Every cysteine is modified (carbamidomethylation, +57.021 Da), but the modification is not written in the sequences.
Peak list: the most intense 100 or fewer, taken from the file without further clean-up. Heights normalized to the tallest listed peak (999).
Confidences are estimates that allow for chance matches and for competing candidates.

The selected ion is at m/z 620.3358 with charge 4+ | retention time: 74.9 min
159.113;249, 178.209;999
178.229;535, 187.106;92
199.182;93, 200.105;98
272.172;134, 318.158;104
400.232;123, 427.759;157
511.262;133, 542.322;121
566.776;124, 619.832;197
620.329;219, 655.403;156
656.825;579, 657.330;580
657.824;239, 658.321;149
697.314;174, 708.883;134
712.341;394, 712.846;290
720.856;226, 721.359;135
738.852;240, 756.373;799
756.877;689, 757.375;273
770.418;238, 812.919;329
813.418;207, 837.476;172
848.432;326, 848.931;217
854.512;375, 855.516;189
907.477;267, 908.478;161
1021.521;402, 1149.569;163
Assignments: 159.11 a2, 187.11 b2, 200.11 QA internal, 272.17 y2, 400.23 y3, 427.76 b7^2, 511.26 y8^2, 542.32 b4, 566.78 y9-NH3^2, 656.83 y10^2, 657.33 y5, 712.34 y11-NH3^2, 712.85 y11-NH3^2 isotope, 720.86 y11^2, 721.36 y11^2 isotope, 756.37 y12^2, 756.88 y12^2 isotope, 757.38 y12^2 2nd isotope, 770.42 y6, 812.92 y13^2, 813.42 y13^2 isotope, 837.48 b7-NH3, 848.43 y14^2, 848.93 y14^2 isotope, 854.51 b7, 855.52 b7 isotope, 907.48 y7, 908.48 y7 isotope, 1021.52 y8, 1149.57 y9
Peptide call: SVK(gg)LLQALAQYQNHLQEQPR (near certain)
Formula: C108H176N34O33; Precursor mass error: +0.1 ppm; Explained intensity: 72%; Bonds covered: 14 of 19; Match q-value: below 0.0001; Protein: Myb-binding protein 1A (MYBBP1A, Q9BQG0); Residues: 159-178; Precursor neutral mass: 2477.314 Da; Residues whose order the peaks leave open: S1-V2, K3-L4, L5-Q6, Q16-E17, P19-R20

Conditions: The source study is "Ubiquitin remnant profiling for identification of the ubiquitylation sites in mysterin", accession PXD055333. Organism of origin: Homo sapiens. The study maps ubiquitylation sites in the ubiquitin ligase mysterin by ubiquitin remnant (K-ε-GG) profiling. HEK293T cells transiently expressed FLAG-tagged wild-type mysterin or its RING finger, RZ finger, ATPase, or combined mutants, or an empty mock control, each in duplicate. The sample: strain: HEK293T; material: cells; genotype: mysterin RING finger and RZ finger mutant (H4014N/H4509A) overexpression; extract: K-ε-GG ubiquitin remnant peptide enrichment. Digest: trypsin. How were the spectra acquired? On Orbitrap Fusion Lumos, using HCD.